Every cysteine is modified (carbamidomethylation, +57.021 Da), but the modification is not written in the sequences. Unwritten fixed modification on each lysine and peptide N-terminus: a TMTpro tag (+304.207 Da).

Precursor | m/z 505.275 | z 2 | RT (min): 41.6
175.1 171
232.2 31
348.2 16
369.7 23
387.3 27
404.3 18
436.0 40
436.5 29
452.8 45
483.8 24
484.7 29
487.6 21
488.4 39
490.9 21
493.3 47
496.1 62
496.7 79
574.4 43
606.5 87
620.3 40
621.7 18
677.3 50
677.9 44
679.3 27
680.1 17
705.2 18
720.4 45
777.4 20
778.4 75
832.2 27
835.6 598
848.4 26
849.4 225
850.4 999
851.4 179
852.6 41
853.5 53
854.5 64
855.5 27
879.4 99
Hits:
  MAVDGGR, probability 50%
  MPSASGR, probability 5%
Another sequence also explains some of the peaks.
Neutral mass: 1008.535 Da
What each peak is (best match): 175.1 = y1, 232.2 = y2, 574.4 = y6, 606.5 = b3, 778.4 = b5, 835.6 = b6, 387.3 = y4-NH3

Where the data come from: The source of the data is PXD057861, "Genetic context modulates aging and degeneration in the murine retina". The sample was prepared from Mus musculus. The sample: material: retina; mixed conditions: nine mouse strains at 4, 12 and 18 months, both sexes, plus pooled carrier channel. Proteolysis was carried out with trypsin. Fragmentation was carried out by CID, with Orbitrap Eclipse as the instrument. Fragment tolerance: 0.5 m/z.